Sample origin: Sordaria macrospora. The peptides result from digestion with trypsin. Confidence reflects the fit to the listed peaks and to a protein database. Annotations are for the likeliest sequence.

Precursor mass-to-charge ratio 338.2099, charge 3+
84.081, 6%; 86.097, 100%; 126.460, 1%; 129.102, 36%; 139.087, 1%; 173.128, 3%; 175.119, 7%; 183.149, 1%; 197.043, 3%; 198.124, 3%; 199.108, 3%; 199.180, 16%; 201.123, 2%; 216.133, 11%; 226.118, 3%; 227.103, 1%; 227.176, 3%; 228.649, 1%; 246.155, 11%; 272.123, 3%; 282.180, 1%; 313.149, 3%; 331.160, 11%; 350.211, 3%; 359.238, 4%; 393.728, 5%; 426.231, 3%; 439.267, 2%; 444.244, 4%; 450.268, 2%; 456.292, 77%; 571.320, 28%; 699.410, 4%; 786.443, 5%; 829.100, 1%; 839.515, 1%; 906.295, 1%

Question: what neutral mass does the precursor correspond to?
In daltons, 1011.608, from (m/z − 1.00728) × 3.

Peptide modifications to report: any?
No, nothing to report.

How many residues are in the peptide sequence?
Its length is 9 residues.

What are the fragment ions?
175.119  y1
246.155  y2
359.238  y3
456.292  y4
228.649  y4++
571.320  y5
699.410  y6
350.211  y6++
786.443  y7
393.728  y7++
450.268  y8++
227.176  b2
439.267  y4-NH3
199.180  a2
173.128  int LS-CO
198.124  int SK-H2O
201.123  int LS
216.133  int SK
282.180  int PIA
313.149  int SKD-H2O
331.160  int SKD
444.244  int LSKD
84.081  immonium K-NH3
86.097  immonium L/I

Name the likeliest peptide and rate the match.
ILSKDPIAR (confidence 99%)